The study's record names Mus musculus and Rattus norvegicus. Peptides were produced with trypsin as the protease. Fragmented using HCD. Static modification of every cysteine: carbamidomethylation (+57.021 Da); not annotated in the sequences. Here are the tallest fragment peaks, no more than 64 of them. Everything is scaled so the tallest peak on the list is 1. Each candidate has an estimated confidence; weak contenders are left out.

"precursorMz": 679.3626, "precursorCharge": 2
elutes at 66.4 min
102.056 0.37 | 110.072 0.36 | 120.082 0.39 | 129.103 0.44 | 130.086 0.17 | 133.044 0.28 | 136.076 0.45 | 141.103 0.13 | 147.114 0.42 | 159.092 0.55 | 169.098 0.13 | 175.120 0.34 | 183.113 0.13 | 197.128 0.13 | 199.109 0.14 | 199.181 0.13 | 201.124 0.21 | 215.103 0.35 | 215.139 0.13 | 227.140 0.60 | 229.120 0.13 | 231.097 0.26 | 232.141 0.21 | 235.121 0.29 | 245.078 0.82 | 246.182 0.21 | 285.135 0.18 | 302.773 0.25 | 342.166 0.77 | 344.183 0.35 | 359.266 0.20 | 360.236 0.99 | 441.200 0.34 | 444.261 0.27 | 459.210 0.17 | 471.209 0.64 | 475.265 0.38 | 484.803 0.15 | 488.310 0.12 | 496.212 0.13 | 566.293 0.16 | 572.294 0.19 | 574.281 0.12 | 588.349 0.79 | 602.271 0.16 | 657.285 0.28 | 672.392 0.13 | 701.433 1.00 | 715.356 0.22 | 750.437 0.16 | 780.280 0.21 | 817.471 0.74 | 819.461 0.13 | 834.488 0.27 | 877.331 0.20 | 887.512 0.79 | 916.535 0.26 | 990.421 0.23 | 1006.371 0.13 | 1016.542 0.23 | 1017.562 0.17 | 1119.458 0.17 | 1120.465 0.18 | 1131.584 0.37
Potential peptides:
- [Formyl]-VVDEWLLDKGR, 85%
- another sequence or form, 15%
Elemental formula: C61H96N16O19; Intensity explained: 50%; Bonds covered: 9 of 10; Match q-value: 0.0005; Residues whose order the peaks leave open: V1-V2
Assignments:
- y1 +R, 175.120
- y2 +G, 232.141
- y3 +K, 360.236
- y4 +D, 475.265
- y5 +L, 588.349
- y6 +L, 701.433
- y7 +W, 887.512
- y7^2+, 444.261
- y9 +DE, 1131.584
- y9^2+, 566.293
- b2 +[Formyl]-VV, 227.140
- b3 +D, 342.166
- b4 +E, 471.209
- b5 +W, 657.285
- LD-CO internal, 201.124
- VD internal, 215.103
- LD internal, 229.120
- DE internal, 245.078
- E immonium, 102.056
- W immonium, 159.092